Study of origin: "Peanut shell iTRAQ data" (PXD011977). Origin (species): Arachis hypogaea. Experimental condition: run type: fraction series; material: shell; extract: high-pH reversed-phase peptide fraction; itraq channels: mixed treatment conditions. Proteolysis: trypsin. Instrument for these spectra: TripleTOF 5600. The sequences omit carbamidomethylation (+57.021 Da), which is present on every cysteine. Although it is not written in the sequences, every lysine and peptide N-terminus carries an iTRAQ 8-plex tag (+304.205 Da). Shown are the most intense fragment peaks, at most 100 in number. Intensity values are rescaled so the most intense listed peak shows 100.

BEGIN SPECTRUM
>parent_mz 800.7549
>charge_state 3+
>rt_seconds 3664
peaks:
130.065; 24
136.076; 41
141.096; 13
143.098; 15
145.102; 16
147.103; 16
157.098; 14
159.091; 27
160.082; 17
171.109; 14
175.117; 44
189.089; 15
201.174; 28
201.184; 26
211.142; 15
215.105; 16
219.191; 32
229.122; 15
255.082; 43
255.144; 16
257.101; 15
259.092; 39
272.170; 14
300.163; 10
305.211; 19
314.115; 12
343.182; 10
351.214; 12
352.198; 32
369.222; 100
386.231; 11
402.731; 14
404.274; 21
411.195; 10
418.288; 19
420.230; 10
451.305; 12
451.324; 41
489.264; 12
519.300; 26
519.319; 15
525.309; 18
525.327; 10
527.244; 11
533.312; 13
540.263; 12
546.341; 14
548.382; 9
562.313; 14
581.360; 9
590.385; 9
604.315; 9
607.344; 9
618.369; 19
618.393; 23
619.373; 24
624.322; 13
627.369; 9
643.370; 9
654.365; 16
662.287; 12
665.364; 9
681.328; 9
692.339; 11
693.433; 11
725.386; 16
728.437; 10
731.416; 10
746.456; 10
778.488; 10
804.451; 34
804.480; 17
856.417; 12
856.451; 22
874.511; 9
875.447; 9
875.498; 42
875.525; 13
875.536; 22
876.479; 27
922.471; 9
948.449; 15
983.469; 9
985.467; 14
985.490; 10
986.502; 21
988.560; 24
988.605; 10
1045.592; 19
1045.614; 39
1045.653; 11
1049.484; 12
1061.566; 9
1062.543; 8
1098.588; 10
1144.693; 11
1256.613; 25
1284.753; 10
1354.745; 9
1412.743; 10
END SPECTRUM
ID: VDVWALGVSAIEMAEGVPPR
Confidence: very strong
Runners-up: none found
Modified residues: only the fixed ones; Formula: C101[13C]7H174N27[15N]O31S; Intensity explained: 32%; Bonds covered: 16 of 19; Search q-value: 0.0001; Stretches of unproven order: S9-I11, G16-V17
Interpreted peaks:
159.091  imm(W)
175.117  y1
255.144  y2-17
272.170  y2
305.211  whole tag
351.214  y3-18
352.198  y3-17
369.222  y3
404.274  b1
519.300  b2
525.309  y5
590.385  a3
618.369  b3
654.365  y6
725.386  y7
804.451  b4
856.417  y8
875.498  b5
985.467  y9
988.560  b6
1045.592  b7
1256.613  y12